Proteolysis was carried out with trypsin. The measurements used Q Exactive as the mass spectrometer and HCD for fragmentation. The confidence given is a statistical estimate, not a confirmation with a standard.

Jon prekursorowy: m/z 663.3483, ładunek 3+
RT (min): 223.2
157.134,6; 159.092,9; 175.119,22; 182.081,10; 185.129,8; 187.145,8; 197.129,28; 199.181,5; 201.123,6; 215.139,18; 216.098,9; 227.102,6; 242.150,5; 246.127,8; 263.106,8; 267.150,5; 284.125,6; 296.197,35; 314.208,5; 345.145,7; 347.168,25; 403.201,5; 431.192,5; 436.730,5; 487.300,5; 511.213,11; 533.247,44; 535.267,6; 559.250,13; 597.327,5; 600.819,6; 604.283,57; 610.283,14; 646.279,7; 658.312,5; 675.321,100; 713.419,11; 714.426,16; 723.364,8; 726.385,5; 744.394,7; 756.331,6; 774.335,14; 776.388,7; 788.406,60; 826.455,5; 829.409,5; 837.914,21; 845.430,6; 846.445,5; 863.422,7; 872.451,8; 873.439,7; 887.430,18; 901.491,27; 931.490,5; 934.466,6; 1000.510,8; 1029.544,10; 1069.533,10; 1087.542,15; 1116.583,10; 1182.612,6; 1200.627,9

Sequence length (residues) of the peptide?
Residue count: 18.

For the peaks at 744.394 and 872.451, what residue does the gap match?
The gap is 128.057, which matches glutamine (Q), residue mass 128.059.

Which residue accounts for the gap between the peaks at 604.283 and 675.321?
Gap: 71.038 | Match: alanine (A) | Residue mass: 71.037

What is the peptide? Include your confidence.
LTVPEGFQSQLLAAWGDR (99%)

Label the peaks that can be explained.
175.119 y1 +R; 347.168 y3 +GD; 533.247 y4 +W; 604.283 y5 +A; 675.321 y6 +A; 788.406 y7 +L; 901.491 y8 +L; 1029.544 y9 +Q; 1116.583 y10 +S; 837.914 y15(2+); 215.139 b2 +LT; 314.208 b3 +V; 597.327 b6 +PEG; 744.394 b7 +F; 872.451 b8 +Q; 1087.542 b10 +SQ; 1200.627 b11 +L; 829.409 y15-17(2+); 197.129 b2-18; 296.197 b3-18; 726.385 b7-18; 1069.533 b10-18; 1182.612 b11-18; 187.145 a2; 157.134 internal LA-28; 185.129 internal LA; 201.123 internal TV; 216.098 internal QS; 227.102 internal PE; 242.150 internal QL; 284.125 internal PEG; 431.192 internal PEGF; 559.250 internal PEGFQ; 646.279 internal PEGFQS; 159.092 imm W

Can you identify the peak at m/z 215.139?
m/z 215.139 is due to b2, that is, the first 2 residues (LT), charge 1+.

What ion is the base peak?
mz=675.321; ion=y6; description=the last 6 residues (AAWGDR), charge 1+

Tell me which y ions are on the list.
y1, y3, y4, y5, y6, y7, y8, y9, y10 and y15.

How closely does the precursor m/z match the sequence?
Since the calculated m/z is 663.3461, the error works out to +3.4 ppm.